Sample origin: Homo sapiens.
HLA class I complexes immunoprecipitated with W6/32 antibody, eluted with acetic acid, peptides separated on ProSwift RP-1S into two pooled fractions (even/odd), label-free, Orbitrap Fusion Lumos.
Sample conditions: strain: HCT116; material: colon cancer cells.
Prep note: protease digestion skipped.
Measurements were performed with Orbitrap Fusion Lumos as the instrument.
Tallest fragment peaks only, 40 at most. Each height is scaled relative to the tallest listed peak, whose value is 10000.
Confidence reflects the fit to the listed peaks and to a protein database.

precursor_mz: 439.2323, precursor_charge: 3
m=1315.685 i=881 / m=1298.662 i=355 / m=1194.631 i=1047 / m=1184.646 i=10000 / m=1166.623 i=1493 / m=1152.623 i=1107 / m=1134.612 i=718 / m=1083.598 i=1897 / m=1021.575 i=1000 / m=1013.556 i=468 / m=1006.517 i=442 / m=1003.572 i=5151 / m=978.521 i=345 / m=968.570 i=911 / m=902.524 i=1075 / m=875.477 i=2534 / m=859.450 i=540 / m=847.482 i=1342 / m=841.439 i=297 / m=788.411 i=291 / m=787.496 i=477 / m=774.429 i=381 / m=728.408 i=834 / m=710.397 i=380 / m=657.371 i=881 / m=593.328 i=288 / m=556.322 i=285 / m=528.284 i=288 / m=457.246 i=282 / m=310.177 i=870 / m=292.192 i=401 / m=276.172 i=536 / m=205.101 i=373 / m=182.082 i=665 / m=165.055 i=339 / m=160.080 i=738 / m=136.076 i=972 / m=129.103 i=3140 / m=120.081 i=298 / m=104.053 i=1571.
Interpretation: MTDRVGKAFKY [0.99]
Elemental formula: C59H94N16O16S
Precursor error: -0.3 ppm
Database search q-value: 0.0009
Organism: Homo sapiens
Measured neutral mass: 1314.675 Da
Order taken from the database: R4-K7
Peaks accounted for:
| m/z | ion |
|---|---|
| 104.053 | Imm-M |
| 120.081 | Imm-F |
| 136.076 | Imm-Y |
| 182.082 | y1 |
| 205.101 | a2 |
| 276.172 | internal FK |
| 310.177 | y2 |
| 457.246 | y3 |
| 528.284 | y4 |
| 788.411 | b7 |
| 841.439 | b8-H2O |
| 859.450 | b8 |
| 968.570 | y8 |
| 978.521 | a9 |
| 1006.517 | b9 |
| 1083.598 | y9 |
| 1134.612 | b10 |
| 1184.646 | y10 |
| 1315.685 | p |